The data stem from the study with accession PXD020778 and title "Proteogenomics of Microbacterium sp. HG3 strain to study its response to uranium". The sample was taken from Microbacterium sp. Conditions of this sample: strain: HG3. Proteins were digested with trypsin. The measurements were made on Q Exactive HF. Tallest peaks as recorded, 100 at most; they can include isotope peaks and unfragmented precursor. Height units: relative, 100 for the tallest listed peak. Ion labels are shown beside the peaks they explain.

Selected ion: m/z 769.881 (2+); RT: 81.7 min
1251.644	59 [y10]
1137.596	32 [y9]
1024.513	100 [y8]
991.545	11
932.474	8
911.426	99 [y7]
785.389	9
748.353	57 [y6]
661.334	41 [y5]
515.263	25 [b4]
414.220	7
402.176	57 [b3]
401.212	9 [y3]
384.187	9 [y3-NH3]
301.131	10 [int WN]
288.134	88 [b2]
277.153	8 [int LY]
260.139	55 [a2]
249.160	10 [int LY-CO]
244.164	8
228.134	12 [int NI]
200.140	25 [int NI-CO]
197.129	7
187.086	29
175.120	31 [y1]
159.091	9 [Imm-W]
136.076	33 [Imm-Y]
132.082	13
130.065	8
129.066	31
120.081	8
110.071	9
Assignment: TWNILYSPYPER
Estimated confidence: 90%
Mods: none; Elemental formula: C73H103N17O20; Calculated mass: 1537.7565 Da